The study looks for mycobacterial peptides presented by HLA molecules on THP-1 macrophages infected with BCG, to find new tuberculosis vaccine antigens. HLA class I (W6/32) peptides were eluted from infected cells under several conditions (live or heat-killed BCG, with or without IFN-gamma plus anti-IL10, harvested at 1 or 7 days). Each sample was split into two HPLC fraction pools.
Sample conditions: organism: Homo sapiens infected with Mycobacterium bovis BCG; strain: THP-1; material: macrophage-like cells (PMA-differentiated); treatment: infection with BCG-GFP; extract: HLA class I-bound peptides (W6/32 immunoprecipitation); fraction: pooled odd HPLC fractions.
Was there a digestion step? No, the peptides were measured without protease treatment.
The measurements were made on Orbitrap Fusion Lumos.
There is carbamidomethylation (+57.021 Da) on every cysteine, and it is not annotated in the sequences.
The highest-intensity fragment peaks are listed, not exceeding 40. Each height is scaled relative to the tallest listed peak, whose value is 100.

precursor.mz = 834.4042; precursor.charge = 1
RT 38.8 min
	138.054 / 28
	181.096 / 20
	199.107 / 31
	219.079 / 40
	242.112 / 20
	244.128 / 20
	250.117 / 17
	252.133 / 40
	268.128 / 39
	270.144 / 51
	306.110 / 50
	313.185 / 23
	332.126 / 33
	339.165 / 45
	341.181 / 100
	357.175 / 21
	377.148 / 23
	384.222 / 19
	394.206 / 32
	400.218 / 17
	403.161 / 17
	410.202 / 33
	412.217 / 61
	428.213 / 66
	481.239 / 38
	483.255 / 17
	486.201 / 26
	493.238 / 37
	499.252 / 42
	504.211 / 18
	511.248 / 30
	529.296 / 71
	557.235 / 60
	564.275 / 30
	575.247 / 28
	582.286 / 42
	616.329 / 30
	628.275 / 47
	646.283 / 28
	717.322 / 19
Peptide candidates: {"AM(+15.99)SPTAAAV": "99%"}
Theoretical neutral mass: 833.3953 Da
Explained intensity: 65%
Backbone bonds with an ion: 7 of 8
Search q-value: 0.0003
Protein: Nucleoprotein TPR (TPR, P12270)
Position in protein: 377-385
Precursor neutral mass: 833.397 Da
Residues whose order the peaks leave open: A1-M2
Explained peaks: 529.296 is y6; 616.329 is y7; 219.079 is b2; 306.110 is b3; 403.161 is b4; 504.211 is b5; 575.247 is b6; 646.283 is b7; 717.322 is b8; 313.185 is y4-18; 242.112 is b3-64; 339.165 is b4-64; 486.201 is b5-18; 511.248 is b6-64; 557.235 is b6-18; 582.286 is b7-64; 628.275 is b7-18; 244.128 is internal TAA; 252.133 is internal PTA-18; 270.144 is internal PTA; 332.126 is internal M(+15.99)SP; 341.181 is internal PTAA; 357.175 is internal SPTA; 412.217 is internal PTAAA